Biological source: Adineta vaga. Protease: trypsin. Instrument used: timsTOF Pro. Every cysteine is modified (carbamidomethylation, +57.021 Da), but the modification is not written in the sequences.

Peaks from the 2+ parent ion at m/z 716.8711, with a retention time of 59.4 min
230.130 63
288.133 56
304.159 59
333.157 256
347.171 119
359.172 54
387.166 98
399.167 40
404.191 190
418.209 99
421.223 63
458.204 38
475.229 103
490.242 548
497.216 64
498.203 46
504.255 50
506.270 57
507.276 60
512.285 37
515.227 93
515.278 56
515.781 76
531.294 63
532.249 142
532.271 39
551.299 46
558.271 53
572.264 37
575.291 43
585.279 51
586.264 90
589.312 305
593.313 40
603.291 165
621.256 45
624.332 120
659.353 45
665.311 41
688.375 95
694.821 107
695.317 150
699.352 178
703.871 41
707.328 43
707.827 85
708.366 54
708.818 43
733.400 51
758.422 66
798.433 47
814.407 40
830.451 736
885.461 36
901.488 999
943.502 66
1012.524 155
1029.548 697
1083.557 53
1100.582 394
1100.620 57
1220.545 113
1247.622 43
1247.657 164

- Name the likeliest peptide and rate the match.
  GQFAQAIQVWER (prob. 99%)

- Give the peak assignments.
  304.159 y_2
333.157 b_3
347.171 internal-QFA
387.166 b_4-NH3
404.191 b_4
418.209 internal-FAQA
475.229 internal-QFAQ
490.242 y_3
504.255 a_5
506.270 y_8-H2O++
515.227 b_5-NH3
515.278 y_8++
532.249 b_5
575.291 a_6
585.279 b_6-H2O
586.264 b_6-NH3
589.312 y_4
603.291 b_6
624.332 y_10++
699.352 b_7-NH3
708.366 prec-NH3++
830.451 y_6
901.488 y_7
943.502 b_9
1012.524 y_8-NH3
1029.548 y_8
1083.557 y_9-NH3
1100.582 y_9
1247.657 y_10

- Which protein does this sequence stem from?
  PLAT domain-containing protein (XAT740_LOCUS1398, A0A813QP44, Adineta ricciae), residues 384 to 395; the same sequence is also encoded elsewhere (other genes: 11).

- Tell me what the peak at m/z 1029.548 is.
  The m/z 1029.548 peak is y_8, meaning the last 8 residues (QAIQVWER), charge 1+.